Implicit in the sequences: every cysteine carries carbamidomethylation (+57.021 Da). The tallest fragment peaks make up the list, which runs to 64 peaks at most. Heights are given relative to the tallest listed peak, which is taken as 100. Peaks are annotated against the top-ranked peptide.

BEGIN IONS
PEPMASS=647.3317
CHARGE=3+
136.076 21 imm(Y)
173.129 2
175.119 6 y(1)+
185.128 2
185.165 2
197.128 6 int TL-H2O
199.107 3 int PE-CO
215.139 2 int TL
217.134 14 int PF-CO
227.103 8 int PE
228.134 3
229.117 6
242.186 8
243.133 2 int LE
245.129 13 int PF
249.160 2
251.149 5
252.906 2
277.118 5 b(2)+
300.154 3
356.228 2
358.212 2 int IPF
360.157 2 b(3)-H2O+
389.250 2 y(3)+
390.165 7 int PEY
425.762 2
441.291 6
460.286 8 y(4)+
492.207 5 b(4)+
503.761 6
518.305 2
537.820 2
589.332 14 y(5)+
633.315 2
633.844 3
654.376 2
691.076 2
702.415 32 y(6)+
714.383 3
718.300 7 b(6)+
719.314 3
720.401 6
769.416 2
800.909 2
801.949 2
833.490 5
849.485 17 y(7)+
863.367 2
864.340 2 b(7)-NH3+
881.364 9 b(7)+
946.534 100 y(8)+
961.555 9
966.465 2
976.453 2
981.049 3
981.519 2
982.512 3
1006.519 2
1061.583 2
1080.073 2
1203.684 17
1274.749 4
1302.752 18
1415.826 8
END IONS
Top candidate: FETNPEYIPFLEATLR
Assignment confidence: very strong
Modified residues: none
Elemental formula: C91H134N20O27
Calculated mass: 1938.9727 Da
Mass error: +0.3 ppm
Intensity explained: 64%
Backbone bonds with an ion: 11 of 15
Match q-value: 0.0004
From protein: Eukaryotic translation initiation factor 3 subunit J (v1g240395, A7RSH7)
Organism: Nematostella vectensis
Neutral mass: 1938.973 Da

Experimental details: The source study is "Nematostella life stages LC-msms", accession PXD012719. Origin (species): Nematostella vectensis. The digest was prepared with trypsin. Tandem mass spectra were obtained on Q Exactive. Fragment m/z values are singly charged equivalents where a charge could be assigned, and as recorded otherwise.